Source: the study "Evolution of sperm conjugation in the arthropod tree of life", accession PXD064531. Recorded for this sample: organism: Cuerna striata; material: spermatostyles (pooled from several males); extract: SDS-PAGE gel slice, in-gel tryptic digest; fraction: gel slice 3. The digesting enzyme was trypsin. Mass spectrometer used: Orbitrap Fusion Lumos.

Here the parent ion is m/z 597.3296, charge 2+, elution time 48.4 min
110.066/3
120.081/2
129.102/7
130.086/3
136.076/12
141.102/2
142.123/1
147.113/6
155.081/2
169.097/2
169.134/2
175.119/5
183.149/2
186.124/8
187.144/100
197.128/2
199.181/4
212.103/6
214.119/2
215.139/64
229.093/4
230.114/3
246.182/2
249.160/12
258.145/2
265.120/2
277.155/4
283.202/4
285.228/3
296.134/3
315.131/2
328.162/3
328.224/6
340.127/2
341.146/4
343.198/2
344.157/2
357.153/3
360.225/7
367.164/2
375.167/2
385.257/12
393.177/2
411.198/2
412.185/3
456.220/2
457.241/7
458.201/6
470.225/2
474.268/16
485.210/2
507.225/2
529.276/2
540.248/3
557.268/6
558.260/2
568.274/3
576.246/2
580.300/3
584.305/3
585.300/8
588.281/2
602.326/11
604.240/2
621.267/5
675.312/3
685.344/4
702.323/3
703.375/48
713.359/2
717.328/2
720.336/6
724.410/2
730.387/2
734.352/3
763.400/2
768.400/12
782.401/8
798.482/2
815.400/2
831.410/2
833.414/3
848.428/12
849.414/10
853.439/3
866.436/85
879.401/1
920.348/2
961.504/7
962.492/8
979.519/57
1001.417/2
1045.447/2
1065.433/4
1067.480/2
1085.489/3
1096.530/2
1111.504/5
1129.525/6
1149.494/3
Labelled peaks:
147.113 → y_1
246.182 → y_2
360.225 → y_3
474.268 → y_4
602.326 → y_5
703.375 → y_6
866.436 → y_7
979.519 → y_8
215.139 → b_2
328.224 → b_3
129.102 → y_1-H2O
130.086 → y_1-NH3
343.198 → y_3-NH3
457.241 → y_4-NH3
585.300 → y_5-NH3
848.428 → y_7-H2O
849.414 → y_7-NH3
961.504 → y_8-H2O
962.492 → y_8-NH3
197.128 → b_2-H2O
187.144 → a_2
186.124 → internal NV-CO
212.103 → internal TQ-H2O
214.119 → internal NV
229.093 → internal NN
230.114 → internal TQ
249.160 → internal IY-CO
265.120 → internal YT
277.155 → internal IY
328.162 → internal NNV
344.157 → internal TQN
357.153 → internal QNN
375.167 → internal YTQ-H2O
393.177 → internal YTQ
456.220 → internal QNNV
458.201 → internal TQNN
507.225 → internal YTQN
136.076 → Imm-Y
Assignment: TLIYTQNNVK
Confidence in the match: 0.99
PTMs: none; Monoisotopic mass: 1192.6452 Da; Precursor mass error: -0.5 ppm; Matched intensity: 74%; Bonds covered: 8 of 9; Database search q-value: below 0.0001; Measured neutral mass: 1192.645 Da